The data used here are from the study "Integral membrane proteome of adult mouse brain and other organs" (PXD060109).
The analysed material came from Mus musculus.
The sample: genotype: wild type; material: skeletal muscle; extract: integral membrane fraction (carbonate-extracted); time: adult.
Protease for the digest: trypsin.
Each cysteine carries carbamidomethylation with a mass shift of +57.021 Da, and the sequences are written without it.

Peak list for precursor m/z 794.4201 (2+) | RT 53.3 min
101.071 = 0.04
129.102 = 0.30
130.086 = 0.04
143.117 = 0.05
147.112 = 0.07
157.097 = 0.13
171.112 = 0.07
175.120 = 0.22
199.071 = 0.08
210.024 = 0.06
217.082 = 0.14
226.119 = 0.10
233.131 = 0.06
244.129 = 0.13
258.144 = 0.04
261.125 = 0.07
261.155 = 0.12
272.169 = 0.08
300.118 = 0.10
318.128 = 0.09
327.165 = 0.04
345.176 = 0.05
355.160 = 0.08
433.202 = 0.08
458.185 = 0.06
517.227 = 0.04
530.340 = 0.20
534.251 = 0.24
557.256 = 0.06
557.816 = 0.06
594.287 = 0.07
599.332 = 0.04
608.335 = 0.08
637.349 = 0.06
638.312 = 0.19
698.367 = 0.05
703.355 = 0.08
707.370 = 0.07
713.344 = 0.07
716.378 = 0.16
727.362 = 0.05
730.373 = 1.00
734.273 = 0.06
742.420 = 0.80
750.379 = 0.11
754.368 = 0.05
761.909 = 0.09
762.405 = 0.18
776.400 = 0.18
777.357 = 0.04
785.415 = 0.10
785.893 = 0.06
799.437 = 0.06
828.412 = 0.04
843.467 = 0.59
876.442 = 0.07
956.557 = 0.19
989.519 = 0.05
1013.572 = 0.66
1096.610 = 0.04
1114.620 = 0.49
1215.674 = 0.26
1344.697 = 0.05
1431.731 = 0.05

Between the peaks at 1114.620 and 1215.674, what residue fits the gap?
Gap of 101.054 observed, consistent with residue mass 101.048 for threonine (T).

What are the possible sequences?
GVSETTGLTPDQVKR, probability 0.99

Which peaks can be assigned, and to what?
742.420 y6; 1013.572 y9; 843.467 y7; 1114.620 y10; 129.102 a2; 1215.674 y11; 175.120 y1; 530.340 y4; 956.557 y8; 716.378 y13(2+); 217.082 int(SE); 157.097 b2; 244.129 b3; 785.415 prec-H2O(2+); 226.119 b3-H2O; 300.118 int(SET-H2O); 318.128 int(SET); 608.335 y11(2+); 355.160 b4-H2O; 199.071 int(SE-H2O); 707.370 b14(2+); 171.112 int(GL); 557.256 b6-H2O; 557.816 y10(2+); 785.893 prec-NH3(2+); 1431.731 y13; 698.367 b14-H2O(2+); 727.362 b8-H2O; 143.117 int(GL-CO); 1344.697 y12; 599.332 y11-H2O(2+); 101.071 imm. Q; 1096.610 y10-H2O; 828.412 b9-H2O